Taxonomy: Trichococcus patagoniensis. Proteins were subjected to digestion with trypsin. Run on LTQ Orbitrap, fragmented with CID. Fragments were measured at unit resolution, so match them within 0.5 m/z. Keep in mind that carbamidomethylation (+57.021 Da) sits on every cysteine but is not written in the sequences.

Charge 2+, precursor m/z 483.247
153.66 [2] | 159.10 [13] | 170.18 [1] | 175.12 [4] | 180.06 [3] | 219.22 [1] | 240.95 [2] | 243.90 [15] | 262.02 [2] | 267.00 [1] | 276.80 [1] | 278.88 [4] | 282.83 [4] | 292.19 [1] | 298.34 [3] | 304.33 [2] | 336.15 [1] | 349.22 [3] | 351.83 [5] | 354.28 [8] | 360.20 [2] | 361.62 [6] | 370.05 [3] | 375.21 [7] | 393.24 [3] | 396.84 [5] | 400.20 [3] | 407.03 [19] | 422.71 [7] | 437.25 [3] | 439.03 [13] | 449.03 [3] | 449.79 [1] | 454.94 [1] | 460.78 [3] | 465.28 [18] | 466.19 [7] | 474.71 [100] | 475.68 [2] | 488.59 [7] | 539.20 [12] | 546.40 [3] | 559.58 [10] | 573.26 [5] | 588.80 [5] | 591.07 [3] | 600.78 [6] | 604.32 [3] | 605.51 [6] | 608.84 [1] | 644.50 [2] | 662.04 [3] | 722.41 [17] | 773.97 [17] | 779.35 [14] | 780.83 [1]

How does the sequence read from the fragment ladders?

For the precursor at m/z 483.247 in charge state 2+, the neutral mass is 964.479 Da.

The y series is read from the C-terminus and starts from water plus a proton (19.018):
y1 175.12: +156.10 = R
y2 304.33: +129.21 = E
y3 375.21: +70.88 = A
y5 559.58: +184.37 = perhaps A + L/I, or P + S (order unknown)
y6 722.41: +162.83 = Y
y7 779.35: +56.94 = G
Remaining mass between the last y ion and MH+: 186.14 = W

With a proton (1.007) as the starting point, the b ladder from the N-terminus reads:
b2 243.90: +242.89 = perhaps D + K/Q, or E + N, or G + W, or R + S (order unknown)
b3 407.03: +163.13 = Y

Combined: WGY<184.37>AER. These steps give only the mass of each gap.

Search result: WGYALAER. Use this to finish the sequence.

The gap of 184.37 is AL, calculated 184.121.
Peptide mass: 964.477 Da (calculated).

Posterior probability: 0.99
Labelled peaks:
y1: 175.12
y2: 304.33
y3: 375.21
y5: 559.58
y6: 722.41
y7: 779.35
b2: 243.90
b3: 407.03
b5-H2O: 573.26
precursor-H2O++: 474.71